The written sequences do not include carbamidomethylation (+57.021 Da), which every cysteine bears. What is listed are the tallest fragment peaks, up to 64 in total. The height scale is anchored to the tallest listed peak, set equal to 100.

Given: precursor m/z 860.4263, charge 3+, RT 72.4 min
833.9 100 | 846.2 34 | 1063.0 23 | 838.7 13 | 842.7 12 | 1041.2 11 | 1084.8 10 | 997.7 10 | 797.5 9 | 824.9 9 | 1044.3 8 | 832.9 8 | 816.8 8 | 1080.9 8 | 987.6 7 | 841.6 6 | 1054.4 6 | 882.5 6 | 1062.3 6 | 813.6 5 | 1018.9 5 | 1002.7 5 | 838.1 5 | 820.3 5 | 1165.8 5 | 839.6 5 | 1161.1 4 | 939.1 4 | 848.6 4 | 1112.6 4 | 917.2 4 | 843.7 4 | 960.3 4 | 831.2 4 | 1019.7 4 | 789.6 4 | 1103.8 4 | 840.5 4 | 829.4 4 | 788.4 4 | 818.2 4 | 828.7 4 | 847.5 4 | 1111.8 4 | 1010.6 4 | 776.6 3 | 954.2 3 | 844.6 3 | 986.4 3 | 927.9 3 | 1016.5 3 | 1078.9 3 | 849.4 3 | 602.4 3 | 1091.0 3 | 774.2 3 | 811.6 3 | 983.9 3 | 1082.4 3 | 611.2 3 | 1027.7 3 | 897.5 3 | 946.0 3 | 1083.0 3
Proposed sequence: LGGEVSCLVAGTKCDKVVQDLCK[+43.0058]
Certainty: speculative
Alternative assignments: LGGEVSCLVAGTK[+43.0058]CDKVVQDLCK [speculative]; LGGEVSCLVAGTKCDK[+43.0058]VVQDLCK [speculative]
The doubt is over which residue is modified.
Measured neutral mass: 2578.257 Da
Annotated peaks under the best match:
797.5 → y13++ or b22+++
838.7 → b16++
1063.0 → y18++

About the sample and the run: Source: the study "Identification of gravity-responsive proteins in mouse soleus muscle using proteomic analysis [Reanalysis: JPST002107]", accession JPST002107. Sample origin: Mus musculus. Enzyme used for proteolysis: trypsin. Fragmentation was carried out by CID, with LTQ Orbitrap Elite as the instrument. Fragment tolerance: 0.5 m/z.